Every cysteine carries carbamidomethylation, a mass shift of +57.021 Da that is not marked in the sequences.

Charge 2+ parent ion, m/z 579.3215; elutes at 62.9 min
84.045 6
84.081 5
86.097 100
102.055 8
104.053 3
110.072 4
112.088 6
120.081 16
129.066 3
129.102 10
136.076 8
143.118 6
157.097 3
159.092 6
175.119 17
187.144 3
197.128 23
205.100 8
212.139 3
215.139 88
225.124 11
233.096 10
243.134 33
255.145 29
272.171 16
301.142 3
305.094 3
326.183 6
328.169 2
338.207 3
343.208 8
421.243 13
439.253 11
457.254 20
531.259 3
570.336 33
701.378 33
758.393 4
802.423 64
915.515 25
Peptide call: ELITMLNAPR, probability 99%
Modified residues: none | Calculated mass: 1156.6274 Da | Matched intensity: 77% | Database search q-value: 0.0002 | Observed mass: 1156.628 Da | Order not fixed by the main ion series: E1-L2, T4-M5
Fragment assignments: imm(L/I) = 86.097, a2 = 215.139, y7 = 802.423, b2 = 243.134, y5 = 570.336, y2-NH3 = 255.145, y8 = 915.515, y4 = 457.254, y1 = 175.119, y2 = 272.171, b4-H2O = 439.253, b2-H2O = 225.124, int(TM) = 233.096, a1 = 102.055, y3 = 343.208, int(TM-CO) = 205.100, y3-NH3 = 326.183, imm(E-H2O) = 84.045, imm(R-NH3) = 112.088, imm(M) = 104.053, b3-H2O = 338.207

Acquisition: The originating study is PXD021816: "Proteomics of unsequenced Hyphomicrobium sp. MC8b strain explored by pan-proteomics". organism=Hyphomicrobium sp. MC8b. The sample: strain: MC8b; material: cells; medium: mineral minimal medium; time: exponential phase; genome: PRJEB40967. Peptides were produced with trypsin as the protease. The mass spectrometer used for acquisition was Q Exactive HF.